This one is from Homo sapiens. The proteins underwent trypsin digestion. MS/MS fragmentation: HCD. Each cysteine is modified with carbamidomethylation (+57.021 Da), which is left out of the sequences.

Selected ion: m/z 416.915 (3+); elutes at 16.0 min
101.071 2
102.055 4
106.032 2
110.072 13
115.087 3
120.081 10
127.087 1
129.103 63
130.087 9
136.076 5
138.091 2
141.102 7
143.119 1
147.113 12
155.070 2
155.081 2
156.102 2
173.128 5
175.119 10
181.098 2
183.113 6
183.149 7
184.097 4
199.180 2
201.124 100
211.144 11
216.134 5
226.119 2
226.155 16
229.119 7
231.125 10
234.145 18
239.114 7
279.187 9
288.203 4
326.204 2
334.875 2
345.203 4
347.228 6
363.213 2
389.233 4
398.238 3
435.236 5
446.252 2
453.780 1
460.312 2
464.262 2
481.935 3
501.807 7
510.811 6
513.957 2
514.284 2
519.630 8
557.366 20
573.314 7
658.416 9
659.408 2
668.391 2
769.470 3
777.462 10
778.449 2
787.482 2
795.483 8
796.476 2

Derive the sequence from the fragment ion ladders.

The neutral mass is 1247.723 Da for the 3+ precursor at m/z 416.915.

y fragments, read from the C-terminus, starting with one water and one proton (19.018):
y1 147.113: +128.095 = K
y2 234.145: +87.032 = S
y3 347.228: +113.083 = L/I
y4 460.312: +113.084 = L/I
y5 557.366: +97.054 = P
y6 658.416: +101.050 = T
y7 795.483: +137.067 = H
MH+ minus the last y ion: 453.25 = a gap of unknown composition

Reading, N- to C-terminus: (453.25 Da)HTPLLSK (unresolved stretches are given as masses). Any L could be I.

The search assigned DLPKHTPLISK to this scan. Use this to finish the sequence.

DLPK accounts for the 453.25 gap (calc. 453.259).
The peptide's calculated mass is 1247.724 Da.

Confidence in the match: 99%
Peak assignments:
110.07 → imm(H)
129.10 → y1-H2O
130.09 → y1-NH3
147.11 → y1
183.15 → int. LP-CO
201.12 → a2
211.14 → int. LP
216.13 → y2-H2O
226.16 → int. PK
229.12 → b2
234.15 → y2
239.11 → int. HT
279.19 → y5 2+
347.23 → y3
363.21 → int. PKH
389.23 → y7-H2O 2+
398.24 → y7 2+
453.78 → y8-NH3 2+
460.31 → y4
464.26 → int. PKHT
501.81 → y9-H2O 2+
510.81 → y9 2+
557.37 → y5
573.31 → b5-H2O
658.42 → y6
777.46 → y7-H2O
778.45 → y7-NH3
795.48 → y7